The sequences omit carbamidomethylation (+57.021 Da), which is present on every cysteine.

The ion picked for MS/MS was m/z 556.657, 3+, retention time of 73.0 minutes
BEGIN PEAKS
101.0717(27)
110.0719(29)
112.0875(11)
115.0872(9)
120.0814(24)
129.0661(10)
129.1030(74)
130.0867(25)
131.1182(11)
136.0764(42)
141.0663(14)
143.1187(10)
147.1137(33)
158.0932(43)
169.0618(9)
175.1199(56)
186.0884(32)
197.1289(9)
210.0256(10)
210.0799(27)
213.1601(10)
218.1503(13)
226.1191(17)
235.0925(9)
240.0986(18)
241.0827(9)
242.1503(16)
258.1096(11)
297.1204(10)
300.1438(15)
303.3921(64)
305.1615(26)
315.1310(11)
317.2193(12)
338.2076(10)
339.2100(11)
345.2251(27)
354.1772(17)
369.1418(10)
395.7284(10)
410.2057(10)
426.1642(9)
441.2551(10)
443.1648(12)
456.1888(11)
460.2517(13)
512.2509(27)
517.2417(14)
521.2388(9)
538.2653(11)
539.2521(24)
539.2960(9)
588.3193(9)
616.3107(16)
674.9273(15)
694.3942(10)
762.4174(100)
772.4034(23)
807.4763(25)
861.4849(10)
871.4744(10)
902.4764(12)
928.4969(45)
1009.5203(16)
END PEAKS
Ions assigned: imm(Q) 101.0717; y1-H2O 129.1030; y1-NH3 130.0867; imm(Y) 136.0764; y1 147.1137; b7-NH3++ 395.7284; b6 694.3942; y6 762.4174; b7 807.4763; y7 861.4849
Possible sequences:
1) KPKDPQLVPQQYVK (confidence 0.90)
Molecular formula: C77H126N20O21
Calculated mass: 1666.9406 Da
Matched intensity: 28%
Bonds covered: 4 of 13
Protein: von Willebrand factor A domain-containing protein 8 (c12.2, Q9W347)
Residues whose order the peaks leave open: K1-Q6, P9-V13

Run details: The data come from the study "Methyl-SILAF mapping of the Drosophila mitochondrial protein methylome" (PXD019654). Organism(s): Drosophila melanogaster. Protein digestion was performed with trypsin. Fragmentation: HCD.